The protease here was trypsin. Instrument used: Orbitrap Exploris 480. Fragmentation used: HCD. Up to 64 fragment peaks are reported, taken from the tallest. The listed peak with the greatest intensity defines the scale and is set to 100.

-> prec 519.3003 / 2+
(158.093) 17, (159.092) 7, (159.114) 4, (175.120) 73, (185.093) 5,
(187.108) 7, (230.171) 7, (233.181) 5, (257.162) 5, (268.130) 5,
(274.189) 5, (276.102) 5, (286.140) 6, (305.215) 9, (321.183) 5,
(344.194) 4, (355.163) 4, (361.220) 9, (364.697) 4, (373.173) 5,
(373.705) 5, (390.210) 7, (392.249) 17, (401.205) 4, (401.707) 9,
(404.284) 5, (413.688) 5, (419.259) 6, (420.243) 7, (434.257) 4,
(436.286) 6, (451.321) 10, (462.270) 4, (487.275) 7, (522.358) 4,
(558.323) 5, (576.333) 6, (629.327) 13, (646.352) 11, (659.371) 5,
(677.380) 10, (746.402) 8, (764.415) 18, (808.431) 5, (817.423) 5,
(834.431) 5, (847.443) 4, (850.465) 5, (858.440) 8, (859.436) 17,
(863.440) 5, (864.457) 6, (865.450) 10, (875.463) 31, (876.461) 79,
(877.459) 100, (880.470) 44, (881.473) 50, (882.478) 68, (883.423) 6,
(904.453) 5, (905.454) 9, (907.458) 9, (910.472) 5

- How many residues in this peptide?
  The peptide has 7 residues.

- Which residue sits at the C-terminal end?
  Arginine (R).

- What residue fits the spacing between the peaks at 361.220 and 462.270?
  The distance between the peaks is 101.050, which fits the residue mass of threonine (T), 101.048.

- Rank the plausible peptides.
  (tmtpro)-SPSTSVR (almost certain)

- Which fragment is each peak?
  y1-NH3 = 158.093 | y1 = 175.120 | y2-NH3 = 257.162 | internal PST-H2O = 268.130 | y2 = 274.189 | internal PST = 286.140 | cleaved tag = 305.215 | y3-NH3 = 344.194 | y3 = 361.220 | internal PSTS = 373.173 | b1 = 392.249 | y4 = 462.270 | b3-H2O = 558.323 | b3 = 576.333 | y6-NH3 = 629.327 | y6 = 646.352 | b4-H2O = 659.371 | b4 = 677.380 | b5-H2O = 746.402 | b5 = 764.415

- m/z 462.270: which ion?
  Ion: y4. m/z: 462.270. Corresponds to the last 4 residues (TSVR), charge 1+.

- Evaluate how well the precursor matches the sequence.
  Error in ppm: +2.2 (calculated m/z 519.2992).

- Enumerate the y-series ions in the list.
  y1, y2, y3, y4 and y6.

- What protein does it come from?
  ubiquitinyl hydrolase 1 (Usp31, E9Q6Y8), residues 1200 to 1206 (shared; other genes: 1).